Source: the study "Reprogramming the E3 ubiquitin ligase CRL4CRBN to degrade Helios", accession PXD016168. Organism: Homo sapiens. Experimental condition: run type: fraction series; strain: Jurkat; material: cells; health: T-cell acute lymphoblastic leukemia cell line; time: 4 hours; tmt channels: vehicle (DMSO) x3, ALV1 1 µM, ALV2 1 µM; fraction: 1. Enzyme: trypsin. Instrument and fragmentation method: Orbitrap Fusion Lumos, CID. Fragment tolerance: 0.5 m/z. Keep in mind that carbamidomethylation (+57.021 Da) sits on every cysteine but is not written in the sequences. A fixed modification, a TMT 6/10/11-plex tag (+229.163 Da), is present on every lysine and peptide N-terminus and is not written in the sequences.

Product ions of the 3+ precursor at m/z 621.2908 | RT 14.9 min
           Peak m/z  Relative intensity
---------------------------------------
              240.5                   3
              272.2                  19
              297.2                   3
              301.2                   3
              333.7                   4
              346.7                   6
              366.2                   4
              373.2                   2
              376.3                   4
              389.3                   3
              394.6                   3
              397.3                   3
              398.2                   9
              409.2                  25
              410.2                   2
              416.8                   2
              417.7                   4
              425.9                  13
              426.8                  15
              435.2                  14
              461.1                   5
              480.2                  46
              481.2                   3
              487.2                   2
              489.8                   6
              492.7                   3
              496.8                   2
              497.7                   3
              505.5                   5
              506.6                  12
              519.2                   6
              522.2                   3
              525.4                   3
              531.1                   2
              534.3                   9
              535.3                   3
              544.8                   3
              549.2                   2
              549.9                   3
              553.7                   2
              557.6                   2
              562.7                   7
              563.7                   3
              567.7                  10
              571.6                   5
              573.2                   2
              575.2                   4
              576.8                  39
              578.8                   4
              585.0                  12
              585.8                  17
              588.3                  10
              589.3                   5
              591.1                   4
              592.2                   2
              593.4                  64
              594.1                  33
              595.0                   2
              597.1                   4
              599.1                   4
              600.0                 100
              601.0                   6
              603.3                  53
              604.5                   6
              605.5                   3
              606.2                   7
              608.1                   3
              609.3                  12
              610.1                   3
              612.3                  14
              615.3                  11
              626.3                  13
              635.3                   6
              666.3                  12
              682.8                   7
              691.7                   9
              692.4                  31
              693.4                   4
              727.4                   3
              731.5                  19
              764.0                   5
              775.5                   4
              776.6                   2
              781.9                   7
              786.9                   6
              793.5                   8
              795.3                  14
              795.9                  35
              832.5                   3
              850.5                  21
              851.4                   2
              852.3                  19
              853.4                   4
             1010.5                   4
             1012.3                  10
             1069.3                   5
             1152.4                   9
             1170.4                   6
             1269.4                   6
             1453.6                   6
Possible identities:
1) CEM[Oxidation]EGCGTVLAHPR, 99%
Modified residues: oxidation on M3
Molecular formula: C72[13C]4H125N22[15N]O25S3
Precursor mass error: +1.2 ppm
Bonds covered: 11 of 13
Order taken from the database: C1-E2, P13-R14
Explained peaks: 272.2: y2 | 409.2: y3 | 480.2: y4 | 593.4: y5 | 297.2: y5²⁺ | 692.4: y6 | 793.5: y7 | 397.3: y7²⁺ | 850.5: y8 | 425.9: y8²⁺ | 1010.5: y9 | 534.3: y10²⁺ | 519.2: b2 | 666.3: b3 | 795.3: b4 | 398.2: b4²⁺ | 852.3: b5 | 426.8: b5²⁺ | 1012.3: b6 | 1170.4: b8 | 585.8: b8²⁺ | 1269.4: b9 | 635.3: b9²⁺ | 691.7: b10²⁺ | 1453.6: b11 | 727.4: b11²⁺ | 795.9: b12²⁺ | 832.5: y8-H2O | 1152.4: b8-H2O | 576.8: b8-H2O²⁺ | 626.3: b9-H2O²⁺ | 615.3: parent-H2O³⁺ | 410.2: y3 M+1 | 481.2: y4 M+1 | 693.4: y6 M+1 | 851.4: y8 M+1 | 853.4: b5 M+1